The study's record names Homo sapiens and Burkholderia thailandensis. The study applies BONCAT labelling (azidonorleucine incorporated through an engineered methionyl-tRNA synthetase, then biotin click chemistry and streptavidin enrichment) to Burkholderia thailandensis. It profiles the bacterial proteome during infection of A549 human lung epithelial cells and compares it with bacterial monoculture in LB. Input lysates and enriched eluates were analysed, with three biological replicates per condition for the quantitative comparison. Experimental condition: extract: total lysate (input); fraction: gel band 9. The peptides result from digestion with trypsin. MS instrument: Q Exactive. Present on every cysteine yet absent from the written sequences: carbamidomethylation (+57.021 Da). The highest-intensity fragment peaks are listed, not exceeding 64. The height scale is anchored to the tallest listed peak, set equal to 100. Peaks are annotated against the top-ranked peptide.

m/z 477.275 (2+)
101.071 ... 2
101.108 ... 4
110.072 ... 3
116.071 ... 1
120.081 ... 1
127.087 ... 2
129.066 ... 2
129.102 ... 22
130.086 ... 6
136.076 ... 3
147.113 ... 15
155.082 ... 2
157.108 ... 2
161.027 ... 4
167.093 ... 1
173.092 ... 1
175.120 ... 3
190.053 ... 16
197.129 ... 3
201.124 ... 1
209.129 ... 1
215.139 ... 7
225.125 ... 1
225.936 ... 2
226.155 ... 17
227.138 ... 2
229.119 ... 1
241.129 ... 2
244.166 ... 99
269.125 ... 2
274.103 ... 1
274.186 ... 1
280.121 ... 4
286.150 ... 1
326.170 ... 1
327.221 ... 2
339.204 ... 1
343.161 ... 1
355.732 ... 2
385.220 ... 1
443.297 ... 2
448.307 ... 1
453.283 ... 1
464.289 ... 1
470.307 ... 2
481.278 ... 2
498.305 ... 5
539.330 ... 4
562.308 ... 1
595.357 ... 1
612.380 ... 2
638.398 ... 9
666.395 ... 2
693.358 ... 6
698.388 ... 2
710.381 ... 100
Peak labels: 101.108 (Imm-K) | 129.102 (y1-H2O) | 130.086 (y1-NH3) | 147.113 (y1) | 201.124 (internal EV-CO) | 226.155 (y2-H2O) | 227.138 (y2-NH3) | 229.119 (internal EV) | 244.166 (y2) | 269.125 (b2-NH3) | 286.150 (b2) | 326.170 (internal LPD) | 385.220 (b3) | 470.307 (a4) | 481.278 (b4-NH3) | 498.305 (b4) | 595.357 (b5) | 693.358 (b6-NH3) | 710.381 (b6)
Peptide: REVLPDPK
ID confidence: confident
Mods: none | Chemical formula: C42H72N12O13 | Bonds covered: 6 of 7 | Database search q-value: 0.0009 | Protein's organism: Burkholderia thailandensis